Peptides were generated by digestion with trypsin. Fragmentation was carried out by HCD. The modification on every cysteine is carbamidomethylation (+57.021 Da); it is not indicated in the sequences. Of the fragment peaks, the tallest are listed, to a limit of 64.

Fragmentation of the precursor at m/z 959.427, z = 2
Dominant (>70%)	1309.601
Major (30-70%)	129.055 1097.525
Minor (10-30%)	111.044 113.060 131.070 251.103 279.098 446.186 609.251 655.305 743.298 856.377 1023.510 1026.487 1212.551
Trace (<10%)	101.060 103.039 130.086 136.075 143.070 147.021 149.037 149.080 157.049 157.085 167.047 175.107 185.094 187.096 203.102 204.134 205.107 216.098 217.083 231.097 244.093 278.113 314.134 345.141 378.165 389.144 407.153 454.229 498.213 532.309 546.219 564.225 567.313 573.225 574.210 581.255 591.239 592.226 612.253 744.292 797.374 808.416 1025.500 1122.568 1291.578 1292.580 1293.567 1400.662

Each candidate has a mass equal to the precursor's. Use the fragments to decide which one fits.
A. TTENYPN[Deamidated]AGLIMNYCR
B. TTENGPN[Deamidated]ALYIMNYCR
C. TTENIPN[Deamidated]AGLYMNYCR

A - TTENYPN[Deamidated]AGLIMNYCR. The counts of b and y ions that match are 12 for A, 6 for B and 5 for C.

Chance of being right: 99%
Peak annotations:
  1309.601 y11
  1097.525 y9
  1026.487 y8
  655.305 y11²⁺
  1212.551 y10
  609.251 b5
  446.186 b4
  856.377 y6
  743.298 y5
  612.253 y4
  314.134 b3-H2O
  244.093 internal EN
  1292.580 y11-NH3
  185.094 b2-H2O
  136.075 immonium Y
  581.255 a5
  591.239 b5-H2O
  203.102 b2
  278.113 internal NY
  592.226 b5-NH3
  231.097 internal TE
  567.313 internal PN[Deamidated]AGLI
  454.229 internal PN[Deamidated]AGL
  498.213 y3
  175.107 a2
  407.153 internal ENY
  389.144 internal ENY-H2O
  345.141 internal TEN
  216.098 internal EN-CO